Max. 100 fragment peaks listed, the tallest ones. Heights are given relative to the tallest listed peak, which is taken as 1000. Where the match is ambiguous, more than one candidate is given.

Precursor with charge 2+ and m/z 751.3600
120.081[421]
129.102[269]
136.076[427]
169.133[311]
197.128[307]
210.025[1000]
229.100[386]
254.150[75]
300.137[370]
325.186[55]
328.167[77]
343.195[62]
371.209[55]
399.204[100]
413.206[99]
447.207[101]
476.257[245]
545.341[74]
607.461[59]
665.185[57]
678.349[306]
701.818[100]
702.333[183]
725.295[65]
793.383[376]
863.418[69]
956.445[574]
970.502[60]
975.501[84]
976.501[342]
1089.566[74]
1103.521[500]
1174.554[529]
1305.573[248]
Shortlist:
#1 VPMAFYDTTPFGR (confident)
PTMs: none
Precursor mass error: -1.1 ppm
Matched intensity: 68%
Backbone bonds with an ion: 8 of 12
Protein: Multidrug resistance-associated protein 1 (mrp-4, G5EFP3)
Neutral mass: 1500.705 Da
Order not fixed by the main ion series: P10-R13
Annotated peaks: 120.081: imm. F; 136.076: imm. Y; 169.133: a2; 197.128: b2; 229.100: int. PM; 300.137: int. PMA; 328.167: b3; 371.209: a4; 399.204: b4; 447.207: int. PMAF; 476.257: y4; 678.349: y6; 701.818: y12++; 725.295: int. PMAFYD; 793.383: y7; 956.445: y8; 1103.521: y9; 1174.554: y10; 1305.573: y11

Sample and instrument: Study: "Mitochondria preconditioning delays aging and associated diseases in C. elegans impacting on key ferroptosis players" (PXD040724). The sample under study is from Caenorhabditis elegans. About 4000 worms per sample lysed with a TissueLyser II, in-solution tryptic digestion, micro-SPE clean-up, LC-MS/MS on a Q Exactive. Sample details: material: whole worms; extract: tryptic digest of worm lysate. Peptides were produced with trypsin as the protease. Spectrometer: Q Exactive.